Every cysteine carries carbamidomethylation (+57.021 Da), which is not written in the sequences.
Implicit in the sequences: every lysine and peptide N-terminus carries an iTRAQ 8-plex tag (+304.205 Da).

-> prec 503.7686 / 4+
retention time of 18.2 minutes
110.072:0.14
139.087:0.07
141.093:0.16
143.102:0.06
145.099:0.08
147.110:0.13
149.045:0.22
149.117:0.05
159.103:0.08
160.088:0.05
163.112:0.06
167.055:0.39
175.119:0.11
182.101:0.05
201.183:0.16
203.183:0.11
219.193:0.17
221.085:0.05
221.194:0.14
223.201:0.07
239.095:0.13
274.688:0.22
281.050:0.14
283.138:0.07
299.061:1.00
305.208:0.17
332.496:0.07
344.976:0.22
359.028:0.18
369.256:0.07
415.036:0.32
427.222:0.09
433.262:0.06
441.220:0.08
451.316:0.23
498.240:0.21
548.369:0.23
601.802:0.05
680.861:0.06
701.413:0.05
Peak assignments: y1 (451.316) | y2 (548.369) | y2²⁺ (274.688) | b6²⁺ (498.240) | imm H (110.072) | b5²⁺ (441.220) | b6³⁺ (332.496)
Sequences that fit:
1. HACAHNPTGVDPK	toss-up
Neutral mass: 2011.045 Da

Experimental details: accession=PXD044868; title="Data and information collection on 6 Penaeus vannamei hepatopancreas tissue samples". Species sampled: Penaeus vannamei. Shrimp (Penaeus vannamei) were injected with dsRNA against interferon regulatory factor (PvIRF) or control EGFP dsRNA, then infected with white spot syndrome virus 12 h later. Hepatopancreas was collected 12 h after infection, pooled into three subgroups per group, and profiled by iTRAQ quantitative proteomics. Experimental condition: material: hepatopancreas; treatment: white spot syndrome virus infection; time: 12 h post infection. The protein sample was treated with trypsin for digestion. Measurements were performed with Q Exactive HF as the instrument.